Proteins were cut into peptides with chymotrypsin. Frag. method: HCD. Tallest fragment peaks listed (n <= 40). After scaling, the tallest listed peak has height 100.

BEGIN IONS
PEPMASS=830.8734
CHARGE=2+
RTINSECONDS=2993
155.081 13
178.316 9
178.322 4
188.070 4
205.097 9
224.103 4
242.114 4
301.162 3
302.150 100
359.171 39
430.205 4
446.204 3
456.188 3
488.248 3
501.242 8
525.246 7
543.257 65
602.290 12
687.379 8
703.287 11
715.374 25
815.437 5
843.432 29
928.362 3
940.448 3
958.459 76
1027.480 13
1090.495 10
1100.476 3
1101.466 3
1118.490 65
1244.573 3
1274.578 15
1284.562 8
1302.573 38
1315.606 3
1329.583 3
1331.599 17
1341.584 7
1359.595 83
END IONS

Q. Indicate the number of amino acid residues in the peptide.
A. The peptide has 15 residues.

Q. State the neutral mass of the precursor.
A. That works out to 1659.732 Da: (m/z − 1.00728) × 2.

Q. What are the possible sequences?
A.
* SGREATLQDC(+57.02)PSGPW | 99%

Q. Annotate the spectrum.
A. 205.097: y1 +W | 302.150: y2 +P | 359.171: y3 +G | 446.204: y4 +S | 543.257: y5 +P | 703.287: y6 +C(+57.02) | 301.162: b3 +SGR | 430.205: b4 +E | 501.242: b5 +A | 602.290: b6 +T | 715.374: b7 +L | 843.432: b8 +Q | 958.459: b9 +D | 1118.490: b10 +C(+57.02) | 1302.573: b12 +PS | 1359.595: b13 +G | 525.246: y5-H2O | 928.362: y8-H2O | 940.448: b9-H2O | 1100.476: b10-H2O | 1101.466: b10-NH3 | 1284.562: b12-H2O | 1341.584: b13-H2O | 687.379: a7 | 815.437: a8 | 1090.495: a10 | 1274.578: a12 | 1331.599: a13 | 155.081: int. GP | 224.103: int. PSG-H2O | 242.114: int. PSG

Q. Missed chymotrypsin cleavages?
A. The number of missed sites is 1: after L7.